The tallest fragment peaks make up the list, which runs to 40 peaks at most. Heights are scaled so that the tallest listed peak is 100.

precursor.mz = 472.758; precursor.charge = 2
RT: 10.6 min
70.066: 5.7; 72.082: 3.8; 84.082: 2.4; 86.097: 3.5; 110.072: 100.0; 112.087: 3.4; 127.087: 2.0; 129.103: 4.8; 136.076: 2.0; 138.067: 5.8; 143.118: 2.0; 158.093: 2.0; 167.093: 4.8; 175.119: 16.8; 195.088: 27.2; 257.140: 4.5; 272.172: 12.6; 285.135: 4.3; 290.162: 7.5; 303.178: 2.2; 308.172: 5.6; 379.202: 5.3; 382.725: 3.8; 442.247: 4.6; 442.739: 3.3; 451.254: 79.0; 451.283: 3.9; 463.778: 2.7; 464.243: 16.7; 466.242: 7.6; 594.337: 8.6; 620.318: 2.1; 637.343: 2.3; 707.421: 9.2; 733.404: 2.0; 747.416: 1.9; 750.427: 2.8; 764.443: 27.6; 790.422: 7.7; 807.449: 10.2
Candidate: HGLK(carb)YQR - highly likely, 90%
PTMs: carbamylation on K4; Molecular formula: C41H65N15O11; Calculated mass: 943.4988 Da; Cleavages seen: 6 of 6; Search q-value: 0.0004; From protein: Hydroxylamine dehydrogenase (hao, A0A0S4KTM8); Position in protein: 302-308; Organism: Candidatus Nitrospira; Neutral mass: 943.501 Da; Stretches of unproven order: none
Peak labels:
m/z 175.12: y1
m/z 303.18: y2
m/z 466.24: y3
m/z 637.34: y4
m/z 750.43: y5
m/z 807.45: y6
m/z 195.09: b2
m/z 308.17: b3
m/z 158.09: y1-NH3
m/z 620.32: y4-NH3
m/z 733.40: y5-NH3
m/z 790.42: y6-NH3
m/z 290.16: b3-H2O
m/z 167.09: a2
m/z 464.24: precursor-NH3++
m/z 86.10: imm. L/I
m/z 110.07: imm. H
m/z 112.09: imm. R-NH3
m/z 136.08: imm. Y

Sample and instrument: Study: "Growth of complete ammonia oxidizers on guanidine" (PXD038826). Taxonomy: Candidatus Nitrospira inopinata. Digested with trypsin. Fragment spectra were generated by HCD and measured on Q Exactive HF.